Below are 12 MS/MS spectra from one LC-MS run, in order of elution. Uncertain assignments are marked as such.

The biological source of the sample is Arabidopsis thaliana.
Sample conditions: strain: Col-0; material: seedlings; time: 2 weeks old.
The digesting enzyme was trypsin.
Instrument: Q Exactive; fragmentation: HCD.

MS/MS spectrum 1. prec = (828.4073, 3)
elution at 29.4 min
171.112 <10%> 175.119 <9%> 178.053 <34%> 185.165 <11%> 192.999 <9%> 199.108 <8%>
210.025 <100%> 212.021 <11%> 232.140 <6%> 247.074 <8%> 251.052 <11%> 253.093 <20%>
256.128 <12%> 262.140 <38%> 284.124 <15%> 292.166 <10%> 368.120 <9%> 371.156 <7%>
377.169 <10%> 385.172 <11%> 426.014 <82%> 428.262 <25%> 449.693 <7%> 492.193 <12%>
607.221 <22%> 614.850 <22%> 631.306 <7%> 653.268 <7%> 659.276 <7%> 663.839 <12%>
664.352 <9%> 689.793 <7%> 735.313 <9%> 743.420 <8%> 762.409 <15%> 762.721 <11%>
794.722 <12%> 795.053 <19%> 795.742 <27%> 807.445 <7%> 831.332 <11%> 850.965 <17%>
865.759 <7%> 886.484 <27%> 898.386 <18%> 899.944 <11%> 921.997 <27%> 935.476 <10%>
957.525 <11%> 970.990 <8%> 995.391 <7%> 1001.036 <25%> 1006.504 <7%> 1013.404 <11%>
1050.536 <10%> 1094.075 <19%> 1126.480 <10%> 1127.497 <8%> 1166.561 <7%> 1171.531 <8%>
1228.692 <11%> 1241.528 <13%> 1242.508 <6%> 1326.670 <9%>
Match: TPGESAAASQSAVPVEHRLS[Phospho]PVGR
ID confidence: 90%
Peak identities: 175.119 -> y1, 232.140 -> y2, 428.262 -> y4, 1326.670 -> y11, 663.839 -> y11 2+, 899.944 -> y16 2+, 935.476 -> y17 2+, 970.990 -> y18 2+, 1006.504 -> y19 2+, 794.722 -> y23 3+, 199.108 -> b2, 256.128 -> b3, 385.172 -> b4, 1228.692 -> y11-H3PO4, 614.850 -> y11-H3PO4 2+, 743.420 -> y14-H3PO4 2+, 807.445 -> y15-H3PO4 2+, 850.965 -> y16-H3PO4 2+, 886.484 -> y17-H3PO4 2+, 921.997 -> y18-H3PO4 2+, 957.525 -> y19-H3PO4 2+, 1001.036 -> y20-H3PO4 2+, 1094.075 -> y22-H3PO4 2+, 171.112 -> a2, 795.742 -> prec-H3PO4 3+, 284.124 -> internal PGE, 371.156 -> internal PGES, 795.053 -> y23 3+ isotope

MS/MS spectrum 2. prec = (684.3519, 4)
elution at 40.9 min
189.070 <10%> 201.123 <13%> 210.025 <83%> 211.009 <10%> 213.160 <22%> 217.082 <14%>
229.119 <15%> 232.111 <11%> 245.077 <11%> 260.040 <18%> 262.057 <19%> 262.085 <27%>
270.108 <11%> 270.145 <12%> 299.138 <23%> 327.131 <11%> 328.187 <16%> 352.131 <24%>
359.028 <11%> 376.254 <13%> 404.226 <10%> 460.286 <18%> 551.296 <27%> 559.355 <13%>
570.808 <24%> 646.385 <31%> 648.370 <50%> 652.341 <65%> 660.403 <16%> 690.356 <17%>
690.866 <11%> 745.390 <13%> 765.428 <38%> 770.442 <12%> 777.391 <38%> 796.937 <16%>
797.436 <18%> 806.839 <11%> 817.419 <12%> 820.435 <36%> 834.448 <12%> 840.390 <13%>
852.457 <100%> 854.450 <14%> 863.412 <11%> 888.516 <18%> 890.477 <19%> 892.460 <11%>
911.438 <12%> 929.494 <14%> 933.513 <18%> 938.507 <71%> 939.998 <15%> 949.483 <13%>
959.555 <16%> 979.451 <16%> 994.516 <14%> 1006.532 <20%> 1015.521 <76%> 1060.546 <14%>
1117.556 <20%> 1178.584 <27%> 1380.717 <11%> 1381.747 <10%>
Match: VLDATDNEPWGPHGTALAEIAQATKK as its M+1 isotope
ID confidence: 85%
Peak identities: 376.254 -> y3, 646.385 -> y6, 888.516 -> y8, 959.555 -> y9, 796.937 -> y16 2+, 938.507 -> y18 2+, 1117.556 -> y21 2+, 745.390 -> y21 3+, 213.160 -> b2, 328.187 -> b3, 929.494 -> y18-H2O 2+, 994.516 -> y19-NH3 2+, 840.390 -> b8-H2O, 979.451 -> b19-NH3 2+, 797.436 -> y16 2+ isotope

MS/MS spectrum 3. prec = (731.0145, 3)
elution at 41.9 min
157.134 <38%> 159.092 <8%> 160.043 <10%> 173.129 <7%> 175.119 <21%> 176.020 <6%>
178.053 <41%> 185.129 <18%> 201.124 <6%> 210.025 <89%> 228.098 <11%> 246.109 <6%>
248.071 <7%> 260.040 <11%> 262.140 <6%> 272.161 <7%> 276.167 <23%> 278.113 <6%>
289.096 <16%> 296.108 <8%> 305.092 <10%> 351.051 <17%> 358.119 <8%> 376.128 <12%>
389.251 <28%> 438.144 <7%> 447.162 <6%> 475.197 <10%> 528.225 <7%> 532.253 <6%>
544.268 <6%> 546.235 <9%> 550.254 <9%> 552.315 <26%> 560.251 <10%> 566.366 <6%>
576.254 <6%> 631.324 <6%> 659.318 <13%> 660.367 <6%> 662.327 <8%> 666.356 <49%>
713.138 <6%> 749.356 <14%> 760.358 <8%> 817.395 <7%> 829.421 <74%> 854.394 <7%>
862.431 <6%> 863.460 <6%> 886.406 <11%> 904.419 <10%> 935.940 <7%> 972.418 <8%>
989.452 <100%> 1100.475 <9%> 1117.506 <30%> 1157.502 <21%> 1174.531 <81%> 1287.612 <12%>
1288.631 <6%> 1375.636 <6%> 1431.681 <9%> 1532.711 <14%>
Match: AISC[Carbamidomethyl]GAVTGSLGQC[Carbamidomethyl]YNYLTR
ID confidence: 99%
Peak identities: 175.119 -> y1, 276.167 -> y2, 389.251 -> y3, 552.315 -> y4, 666.356 -> y5, 829.421 -> y6, 989.452 -> y7, 1117.506 -> y8, 1174.531 -> y9, 1287.612 -> y10, 1431.681 -> y12, 1532.711 -> y13, 185.129 -> b2, 272.161 -> b3, 560.251 -> b6, 659.318 -> b7, 817.395 -> b9, 904.419 -> b10, 972.418 -> y7-NH3, 1100.475 -> y8-NH3, 550.254 -> y8-H2O 2+, 1157.502 -> y9-NH3, 886.406 -> b10-H2O, 157.134 -> a2, 532.253 -> a6, 631.324 -> a7, 173.129 -> internal IS-CO, 201.124 -> internal IS, 228.098 -> internal TGS-H2O, 246.109 -> internal TGS, 248.071 -> internal SC[Carbamidomethyl], 278.113 -> internal YN, 289.096 -> internal QC[Carbamidomethyl], 305.092 -> internal SC[Carbamidomethyl]G, 376.128 -> internal SC[Carbamidomethyl]GA, 438.144 -> internal C[Carbamidomethyl]YN

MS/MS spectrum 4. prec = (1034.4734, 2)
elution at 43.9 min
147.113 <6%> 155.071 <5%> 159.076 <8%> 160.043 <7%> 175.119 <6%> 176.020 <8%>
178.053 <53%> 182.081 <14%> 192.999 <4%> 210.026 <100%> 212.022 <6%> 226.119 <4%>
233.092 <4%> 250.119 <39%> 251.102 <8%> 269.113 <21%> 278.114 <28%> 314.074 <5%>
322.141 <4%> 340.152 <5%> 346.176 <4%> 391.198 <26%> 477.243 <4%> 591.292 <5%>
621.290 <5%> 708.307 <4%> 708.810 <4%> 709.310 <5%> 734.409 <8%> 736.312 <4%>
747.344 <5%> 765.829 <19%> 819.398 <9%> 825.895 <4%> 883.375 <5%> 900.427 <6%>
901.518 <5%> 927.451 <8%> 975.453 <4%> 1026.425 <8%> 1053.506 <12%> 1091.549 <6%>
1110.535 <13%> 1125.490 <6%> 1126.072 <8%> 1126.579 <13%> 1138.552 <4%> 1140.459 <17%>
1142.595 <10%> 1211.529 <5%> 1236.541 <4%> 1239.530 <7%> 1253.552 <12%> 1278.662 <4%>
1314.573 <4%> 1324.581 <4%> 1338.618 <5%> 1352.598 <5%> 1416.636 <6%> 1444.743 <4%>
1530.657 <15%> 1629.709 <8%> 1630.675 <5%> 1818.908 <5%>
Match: NYINGGQFDKDYDVVASY
ID confidence: 99%
Peak identities: 182.081 -> y1, 269.113 -> y2, 340.152 -> y3, 278.114 -> b2, 391.198 -> b3, 747.344 -> b7, 708.307 -> b12 2+, 1530.657 -> b13, 765.829 -> b13 2+, 1629.709 -> b14, 900.427 -> b16 2+, 251.102 -> y2-H2O, 322.141 -> y3-H2O, 250.119 -> a2, 708.810 -> b12 2+ isotope, 709.310 -> b12 2+ 2nd isotope

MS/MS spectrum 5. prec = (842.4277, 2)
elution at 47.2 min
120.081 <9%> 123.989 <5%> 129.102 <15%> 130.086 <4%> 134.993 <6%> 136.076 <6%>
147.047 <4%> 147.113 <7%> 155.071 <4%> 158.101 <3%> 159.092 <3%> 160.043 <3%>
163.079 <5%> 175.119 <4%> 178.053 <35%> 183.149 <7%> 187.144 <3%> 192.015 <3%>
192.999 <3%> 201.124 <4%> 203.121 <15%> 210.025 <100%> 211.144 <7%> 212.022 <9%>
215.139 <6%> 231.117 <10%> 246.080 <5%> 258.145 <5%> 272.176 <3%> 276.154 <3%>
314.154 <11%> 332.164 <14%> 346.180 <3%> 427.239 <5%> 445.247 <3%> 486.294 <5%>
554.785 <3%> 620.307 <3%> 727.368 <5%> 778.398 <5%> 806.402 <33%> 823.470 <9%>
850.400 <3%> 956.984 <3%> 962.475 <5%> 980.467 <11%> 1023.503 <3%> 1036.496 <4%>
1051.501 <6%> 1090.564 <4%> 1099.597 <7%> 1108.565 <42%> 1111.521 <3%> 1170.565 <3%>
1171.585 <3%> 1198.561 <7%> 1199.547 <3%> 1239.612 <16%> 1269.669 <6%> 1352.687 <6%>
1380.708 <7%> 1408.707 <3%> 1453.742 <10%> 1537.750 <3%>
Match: MVTLMPVQEFPIEK and a sodium ion in place of a proton (+21.982 Da), position not fixed by the fragments
ID confidence: 90%
Peak identities: 147.113 -> y1, 276.154 -> y2, 486.294 -> y4, 1108.565 -> y9, 554.785 -> y9 2+, 1239.612 -> y10, 620.307 -> y10 2+, 1352.687 -> y11, 1453.742 -> y12, 727.368 -> y12 2+, 231.117 -> b2, 332.164 -> b3, 445.247 -> b4, 1051.501 -> b9, 1198.561 -> b10, 1408.707 -> b12, 1537.750 -> b13, 129.102 -> y1-H2O, 130.086 -> y1-NH3, 258.145 -> y2-H2O, 1090.564 -> y9-H2O, 314.154 -> b3-H2O, 427.239 -> b4-H2O, 203.121 -> a2, 1023.503 -> a9, 1170.565 -> a10, 1380.708 -> a12, 346.180 -> internal TLM, 120.081 -> imm. F

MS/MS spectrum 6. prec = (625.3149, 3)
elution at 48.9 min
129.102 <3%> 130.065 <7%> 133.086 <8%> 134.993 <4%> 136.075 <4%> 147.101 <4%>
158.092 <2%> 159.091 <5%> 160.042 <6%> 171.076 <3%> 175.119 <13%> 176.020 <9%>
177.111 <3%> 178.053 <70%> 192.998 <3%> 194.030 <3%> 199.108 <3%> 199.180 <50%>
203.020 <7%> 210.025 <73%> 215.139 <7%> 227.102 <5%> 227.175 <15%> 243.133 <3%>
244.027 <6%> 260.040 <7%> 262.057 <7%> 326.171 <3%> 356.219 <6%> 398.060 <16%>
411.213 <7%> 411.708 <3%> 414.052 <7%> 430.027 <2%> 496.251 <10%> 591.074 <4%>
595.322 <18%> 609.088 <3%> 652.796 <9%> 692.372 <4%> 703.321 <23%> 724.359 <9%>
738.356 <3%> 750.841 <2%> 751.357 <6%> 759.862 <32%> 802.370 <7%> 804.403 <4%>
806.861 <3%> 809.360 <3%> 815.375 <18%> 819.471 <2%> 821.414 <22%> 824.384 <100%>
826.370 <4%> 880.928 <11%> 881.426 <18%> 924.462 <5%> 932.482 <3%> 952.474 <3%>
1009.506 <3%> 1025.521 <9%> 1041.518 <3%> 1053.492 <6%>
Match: no reliable match

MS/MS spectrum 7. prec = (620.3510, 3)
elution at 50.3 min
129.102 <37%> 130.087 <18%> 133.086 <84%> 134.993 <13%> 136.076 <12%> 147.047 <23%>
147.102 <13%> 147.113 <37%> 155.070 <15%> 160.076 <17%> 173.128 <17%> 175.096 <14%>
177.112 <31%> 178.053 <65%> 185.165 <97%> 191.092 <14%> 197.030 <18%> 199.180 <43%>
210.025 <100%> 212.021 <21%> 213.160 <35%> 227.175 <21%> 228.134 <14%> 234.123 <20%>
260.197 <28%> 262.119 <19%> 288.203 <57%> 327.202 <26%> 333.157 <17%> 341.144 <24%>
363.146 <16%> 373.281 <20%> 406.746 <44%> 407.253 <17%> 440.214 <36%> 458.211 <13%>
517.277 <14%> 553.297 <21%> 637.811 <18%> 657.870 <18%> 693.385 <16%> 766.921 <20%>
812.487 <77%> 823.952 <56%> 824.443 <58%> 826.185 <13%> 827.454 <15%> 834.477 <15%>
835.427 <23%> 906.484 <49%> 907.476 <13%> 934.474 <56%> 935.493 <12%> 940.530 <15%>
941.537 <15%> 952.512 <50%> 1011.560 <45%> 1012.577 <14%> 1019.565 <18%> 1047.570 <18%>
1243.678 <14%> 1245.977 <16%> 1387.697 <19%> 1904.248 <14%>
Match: no peptide assigned

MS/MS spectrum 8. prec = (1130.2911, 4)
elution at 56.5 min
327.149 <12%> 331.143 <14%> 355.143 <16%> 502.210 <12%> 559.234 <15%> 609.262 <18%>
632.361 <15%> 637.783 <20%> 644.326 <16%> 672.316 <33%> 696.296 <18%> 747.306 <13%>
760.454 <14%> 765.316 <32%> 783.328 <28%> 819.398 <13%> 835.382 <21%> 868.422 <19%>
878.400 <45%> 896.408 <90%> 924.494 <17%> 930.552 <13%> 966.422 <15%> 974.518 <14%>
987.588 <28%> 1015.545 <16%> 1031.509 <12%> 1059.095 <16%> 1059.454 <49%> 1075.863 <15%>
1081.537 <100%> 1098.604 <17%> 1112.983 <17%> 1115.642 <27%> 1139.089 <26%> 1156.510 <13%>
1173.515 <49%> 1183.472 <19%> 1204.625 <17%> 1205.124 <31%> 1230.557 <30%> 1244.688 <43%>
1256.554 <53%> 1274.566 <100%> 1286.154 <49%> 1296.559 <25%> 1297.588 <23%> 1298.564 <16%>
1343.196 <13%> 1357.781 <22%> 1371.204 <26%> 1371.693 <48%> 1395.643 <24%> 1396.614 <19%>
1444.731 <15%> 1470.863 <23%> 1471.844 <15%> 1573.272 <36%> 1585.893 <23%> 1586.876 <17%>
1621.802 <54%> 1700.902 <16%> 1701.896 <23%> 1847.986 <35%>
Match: IHDENSSLYNTPPC[Carbamidomethyl]FGIYMC[Carbamidomethyl]GLVFDDLLEQGGLKEVEKK as its M+2 isotope
ID confidence: 99%
Peak identities: 632.361 -> y5, 760.454 -> y6, 930.552 -> y8, 987.588 -> y9, 1115.642 -> y10, 1244.688 -> y11, 1357.781 -> y12, 1470.863 -> y13, 1585.893 -> y14, 1700.902 -> y15, 1847.986 -> y16, 924.494 -> y16 2+, 1059.095 -> y19 2+, 1139.089 -> y20 2+, 1204.625 -> y21 2+, 1286.154 -> y22 2+, 1371.204 -> y24 2+, 1444.731 -> y25 2+, 1573.272 -> y27 2+, 1621.802 -> y28 2+, 1081.537 -> y28 3+, 609.262 -> b5, 696.296 -> b6, 783.328 -> b7, 896.408 -> b8, 1059.454 -> b9, 1173.515 -> b10, 1274.566 -> b11, 637.783 -> b11 2+, 1098.604 -> y10-NH3, 765.316 -> b7-H2O, 878.400 -> b8-H2O, 1156.510 -> b10-NH3, 1256.554 -> b11-H2O, 868.422 -> a8, 331.143 -> internal C[Carbamidomethyl]GL, 355.143 -> internal PPC[Carbamidomethyl], 502.210 -> internal PPC[Carbamidomethyl]F, 559.234 -> internal PPC[Carbamidomethyl]FG, 672.316 -> internal PPC[Carbamidomethyl]FGI, 1205.124 -> y21 2+ isotope, 1701.896 -> y15 isotope

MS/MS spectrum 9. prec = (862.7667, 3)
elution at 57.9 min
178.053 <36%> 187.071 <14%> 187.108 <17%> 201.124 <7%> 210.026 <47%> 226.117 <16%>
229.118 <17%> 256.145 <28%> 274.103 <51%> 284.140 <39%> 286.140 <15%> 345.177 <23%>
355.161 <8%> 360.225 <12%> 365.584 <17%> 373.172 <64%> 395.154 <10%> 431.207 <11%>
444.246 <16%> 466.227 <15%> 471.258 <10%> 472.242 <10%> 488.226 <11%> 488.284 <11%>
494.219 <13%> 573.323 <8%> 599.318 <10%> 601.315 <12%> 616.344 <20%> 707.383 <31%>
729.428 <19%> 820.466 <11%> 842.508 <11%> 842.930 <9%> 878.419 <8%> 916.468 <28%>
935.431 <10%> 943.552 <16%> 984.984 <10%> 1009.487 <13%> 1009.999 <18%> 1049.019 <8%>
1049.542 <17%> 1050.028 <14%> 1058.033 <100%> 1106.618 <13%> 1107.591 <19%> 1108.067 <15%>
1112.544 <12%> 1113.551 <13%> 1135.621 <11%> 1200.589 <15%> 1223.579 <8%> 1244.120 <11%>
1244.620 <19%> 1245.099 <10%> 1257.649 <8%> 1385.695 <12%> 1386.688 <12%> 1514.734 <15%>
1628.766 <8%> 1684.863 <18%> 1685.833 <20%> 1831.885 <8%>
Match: VSGEVPWFGIEQEYTLLQQNVK with a sodium ion in place of a proton (+21.982 Da) (unlocalised)
ID confidence: 90%
Peak identities: 360.225 -> y3, 488.284 -> y4, 616.344 -> y5, 729.428 -> y6, 842.508 -> y7, 943.552 -> y8, 1106.618 -> y9, 1257.649 -> y10, 1385.695 -> y11, 1514.734 -> y12, 1684.863 -> y14, 842.930 -> y14 2+, 916.468 -> y15 2+, 1058.033 -> y17 2+, 1200.589 -> y20 2+, 1244.120 -> y21 2+, 187.108 -> b2, 373.172 -> b4, 472.242 -> b5, 471.258 -> y4-NH3, 599.318 -> y5-NH3, 1049.019 -> y17-H2O 2+, 226.117 -> b3-H2O, 355.161 -> b4-H2O, 345.177 -> a4, 444.246 -> a5, 187.071 -> internal GE, 201.124 -> internal EV-CO, 229.118 -> internal EV, 256.145 -> internal PW-CO, 274.103 -> internal SGE, 284.140 -> internal PW, 286.140 -> internal GEV, 431.207 -> internal PWF, 601.315 -> internal PWFGI, 1244.620 -> y21 2+ isotope, 1386.688 -> y11 isotope

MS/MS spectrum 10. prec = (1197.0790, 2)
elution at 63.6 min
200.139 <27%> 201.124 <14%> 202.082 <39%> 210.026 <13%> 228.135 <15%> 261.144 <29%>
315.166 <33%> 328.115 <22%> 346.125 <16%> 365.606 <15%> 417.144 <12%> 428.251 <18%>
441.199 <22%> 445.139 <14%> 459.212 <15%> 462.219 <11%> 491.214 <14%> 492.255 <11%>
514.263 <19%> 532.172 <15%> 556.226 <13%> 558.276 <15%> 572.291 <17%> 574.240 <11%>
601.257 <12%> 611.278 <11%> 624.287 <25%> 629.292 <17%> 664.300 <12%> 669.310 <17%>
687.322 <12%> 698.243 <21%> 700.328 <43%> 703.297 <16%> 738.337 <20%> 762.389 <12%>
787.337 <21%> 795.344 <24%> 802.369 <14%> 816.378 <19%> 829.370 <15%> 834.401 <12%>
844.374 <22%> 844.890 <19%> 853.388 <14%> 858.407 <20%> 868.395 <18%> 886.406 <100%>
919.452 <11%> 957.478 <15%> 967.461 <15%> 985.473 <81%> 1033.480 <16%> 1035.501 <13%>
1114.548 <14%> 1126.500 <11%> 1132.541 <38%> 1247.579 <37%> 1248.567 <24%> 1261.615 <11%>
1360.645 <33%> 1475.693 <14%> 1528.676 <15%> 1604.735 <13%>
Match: VGGDGKDAWVFDIDETLLSNIE
ID confidence: 99%
Peak identities: 261.144 -> y2, 462.219 -> y4, 1261.615 -> y11, 514.263 -> b6, 629.292 -> b7, 700.328 -> b8, 886.406 -> b9, 985.473 -> b10, 1132.541 -> b11, 1247.579 -> b12, 624.287 -> b12 2+, 1360.645 -> b13, 1475.693 -> b14, 738.337 -> b14 2+, 1604.735 -> b15, 853.388 -> b16 2+, 558.276 -> y5-NH3, 611.278 -> b7-H2O, 868.395 -> b9-H2O, 967.461 -> b10-H2O, 1114.548 -> b11-H2O, 844.374 -> b16-H2O 2+, 844.890 -> b16-NH3 2+, 957.478 -> b18-H2O 2+, 858.407 -> a9, 200.139 -> internal NI-CO, 201.124 -> internal LS, 202.082 -> internal SN, 228.135 -> internal NI, 315.166 -> internal KDA, 328.115 -> internal DET-H2O, 346.125 -> internal DET, 428.251 -> internal LLSN, 491.214 -> internal FDID

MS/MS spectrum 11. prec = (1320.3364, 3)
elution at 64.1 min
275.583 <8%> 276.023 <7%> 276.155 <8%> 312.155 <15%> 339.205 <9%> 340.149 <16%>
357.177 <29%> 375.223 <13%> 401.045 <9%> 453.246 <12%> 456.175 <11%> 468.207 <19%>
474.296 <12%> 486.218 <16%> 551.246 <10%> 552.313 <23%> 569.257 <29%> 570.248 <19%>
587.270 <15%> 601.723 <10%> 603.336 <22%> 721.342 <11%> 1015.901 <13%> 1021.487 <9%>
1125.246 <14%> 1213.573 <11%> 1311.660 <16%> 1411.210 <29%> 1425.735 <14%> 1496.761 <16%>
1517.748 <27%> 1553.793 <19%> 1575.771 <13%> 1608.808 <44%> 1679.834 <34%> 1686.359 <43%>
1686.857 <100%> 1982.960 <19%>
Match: QDIETPGLANVAATVMNLHGFVAPSDYETSLIEVVEK as its M+1 isotope
ID confidence: 70%
Other contenders: QDIETPGLANVAATVMN[Deamidated]LHGFVAPSDYETSLIEVVEK (20%)
The extra dalton could be deamidation or an isotope peak.
Peak identities (best match): 276.155 -> y2, 375.223 -> y3, 474.296 -> y4, 603.336 -> y5, 1608.808 -> y14, 1679.834 -> y15, 1686.359 -> y32 2+, 357.177 -> b3, 486.218 -> b4, 587.270 -> b5, 340.149 -> b3-NH3, 468.207 -> b4-H2O, 569.257 -> b5-H2O, 570.248 -> b5-NH3, 1021.487 -> b10-H2O, 339.205 -> internal PGLA, 453.246 -> internal PGLAN, 552.313 -> internal PGLANV, 1686.857 -> y32 2+ isotope

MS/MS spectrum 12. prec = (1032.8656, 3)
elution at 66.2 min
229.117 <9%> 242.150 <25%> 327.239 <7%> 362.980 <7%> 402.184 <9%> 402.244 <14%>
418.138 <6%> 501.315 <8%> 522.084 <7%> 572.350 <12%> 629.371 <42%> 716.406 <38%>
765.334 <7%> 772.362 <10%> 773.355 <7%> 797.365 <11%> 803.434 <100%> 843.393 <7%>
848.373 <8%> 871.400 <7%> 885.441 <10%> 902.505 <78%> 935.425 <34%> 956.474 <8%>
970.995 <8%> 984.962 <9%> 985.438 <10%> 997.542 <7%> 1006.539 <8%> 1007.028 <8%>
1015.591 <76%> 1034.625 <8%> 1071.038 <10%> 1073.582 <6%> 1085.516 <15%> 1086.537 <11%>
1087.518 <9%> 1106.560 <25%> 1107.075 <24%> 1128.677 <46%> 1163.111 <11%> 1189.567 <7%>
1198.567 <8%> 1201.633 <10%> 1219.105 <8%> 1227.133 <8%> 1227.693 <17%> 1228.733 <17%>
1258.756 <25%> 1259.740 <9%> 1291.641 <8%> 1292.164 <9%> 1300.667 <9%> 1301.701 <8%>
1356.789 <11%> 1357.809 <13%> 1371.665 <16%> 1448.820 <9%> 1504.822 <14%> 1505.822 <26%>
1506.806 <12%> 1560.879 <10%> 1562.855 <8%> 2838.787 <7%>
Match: LGALC[Carbamidomethyl]EQLAELNSDGFEVILVSSGAVGLGR plus a sodium ion in place of a proton (+21.982 Da), site not determined
ID confidence: 85%
Peak identities: 402.244 -> y4, 501.315 -> y5, 572.350 -> y6, 629.371 -> y7, 716.406 -> y8, 803.434 -> y9, 902.505 -> y10, 1015.591 -> y11, 1128.677 -> y12, 1356.789 -> y14, 1560.879 -> y16, 1006.539 -> y20 2+, 1071.038 -> y21 2+, 1106.560 -> y22 2+, 1163.111 -> y23 2+, 1227.133 -> y24 2+, 1291.641 -> y25 2+, 1371.665 -> y26 2+, 242.150 -> b3, 772.362 -> b7, 885.441 -> b8, 956.474 -> b9, 1085.516 -> b10, 229.117 -> internal EV, 418.138 -> internal C[Carbamidomethyl]EQ